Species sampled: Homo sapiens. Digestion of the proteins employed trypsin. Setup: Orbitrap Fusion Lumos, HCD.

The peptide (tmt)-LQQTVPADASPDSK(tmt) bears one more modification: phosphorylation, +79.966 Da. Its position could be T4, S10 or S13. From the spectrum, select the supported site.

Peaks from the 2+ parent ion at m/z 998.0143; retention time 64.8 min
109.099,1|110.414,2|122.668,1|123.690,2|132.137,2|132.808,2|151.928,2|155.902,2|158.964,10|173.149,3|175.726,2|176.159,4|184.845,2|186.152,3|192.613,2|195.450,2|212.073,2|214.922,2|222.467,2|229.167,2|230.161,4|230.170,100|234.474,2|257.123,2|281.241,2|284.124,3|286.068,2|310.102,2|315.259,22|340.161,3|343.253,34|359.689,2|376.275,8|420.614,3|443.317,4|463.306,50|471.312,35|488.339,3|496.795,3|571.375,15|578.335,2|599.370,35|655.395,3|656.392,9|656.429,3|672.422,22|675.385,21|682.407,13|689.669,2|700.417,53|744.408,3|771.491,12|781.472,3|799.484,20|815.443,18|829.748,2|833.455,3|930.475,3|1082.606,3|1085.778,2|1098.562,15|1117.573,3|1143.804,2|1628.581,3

site: S10 | peptide: (tmt)-LQQTVPADAS(ph)PDSK(tmt). For y2 at 463.306, y3 at 578.335 and y4 at 675.385, S10 gives a match and placement on S13 gives none. S10, not T4, is consistent with b4 at 700.417, b5 at 799.484 and b8 at 1082.606.

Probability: 0.99
What each peak is:
| m/z | ion |
|---|---|
| 376.275 | y1 |
| 463.306 | y2 |
| 578.335 | y3 |
| 675.385 | y4 |
| 343.253 | b1 |
| 471.312 | b2 |
| 599.370 | b3 |
| 700.417 | b4 |
| 799.484 | b5 |
| 1082.606 | b8 |
| 744.408 | y5-H3PO4 |
| 815.443 | y6-H3PO4 |
| 930.475 | y7-H3PO4 |
| 1098.562 | y9-H3PO4 |
| 682.407 | b4-H2O |
| 781.472 | b5-H2O |
| 315.259 | a1 |
| 443.317 | a2 |
| 571.375 | a3 |
| 672.422 | a4 |
| 771.491 | a5 |
| 257.123 | internal QQ |
| 284.124 | internal PAD |
| 230.170 | cleaved tag |